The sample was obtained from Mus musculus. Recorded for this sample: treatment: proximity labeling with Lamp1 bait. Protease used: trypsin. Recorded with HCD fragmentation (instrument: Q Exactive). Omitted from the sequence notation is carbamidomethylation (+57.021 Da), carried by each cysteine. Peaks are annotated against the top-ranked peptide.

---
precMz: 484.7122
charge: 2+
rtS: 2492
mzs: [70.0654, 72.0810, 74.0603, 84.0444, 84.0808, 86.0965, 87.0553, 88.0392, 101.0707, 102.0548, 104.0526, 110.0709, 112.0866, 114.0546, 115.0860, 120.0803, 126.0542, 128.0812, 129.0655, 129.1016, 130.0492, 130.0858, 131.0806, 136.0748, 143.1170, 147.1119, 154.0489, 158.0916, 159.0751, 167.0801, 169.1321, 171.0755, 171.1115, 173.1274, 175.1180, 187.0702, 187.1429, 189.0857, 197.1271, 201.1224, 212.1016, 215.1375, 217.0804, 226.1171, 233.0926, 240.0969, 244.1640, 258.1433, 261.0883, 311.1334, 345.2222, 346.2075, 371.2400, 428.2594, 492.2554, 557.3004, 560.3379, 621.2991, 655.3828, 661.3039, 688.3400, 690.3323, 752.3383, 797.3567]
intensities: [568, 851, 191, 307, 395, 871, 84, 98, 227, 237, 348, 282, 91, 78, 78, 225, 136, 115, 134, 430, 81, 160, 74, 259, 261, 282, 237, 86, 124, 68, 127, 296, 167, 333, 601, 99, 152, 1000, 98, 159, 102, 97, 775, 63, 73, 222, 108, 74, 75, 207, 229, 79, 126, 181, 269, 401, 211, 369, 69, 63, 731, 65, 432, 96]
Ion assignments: 84.0444 [Imm-E-H2O]; 86.0965 [Imm-L/I]; 102.0548 [Imm-E]; 104.0526 [Imm-M]; 112.0866 [Imm-R-NH3]; 158.0916 [y1-NH3+]; 175.1180 [y1+]; 189.0857 [a2+]; 217.0804 [b2+]; 345.2222 [y3+]; 428.2594 [y4-CH4SO+]; 492.2554 [y4+]; 557.3004 [y5-CH4SO+]; 621.2991 [y5+]; 688.3400 [y6-CH4SO+]; 752.3383 [y6+]
Call: SEMEM(+15.99)GLR 0.99
Molecular formula: C37H65N11O15S2
Precursor mass error: -0.5 ppm
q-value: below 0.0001
Protein: Hexokinase-1 (Hk1, P17710)
Location: 549-556
Neutral mass: 967.410 Da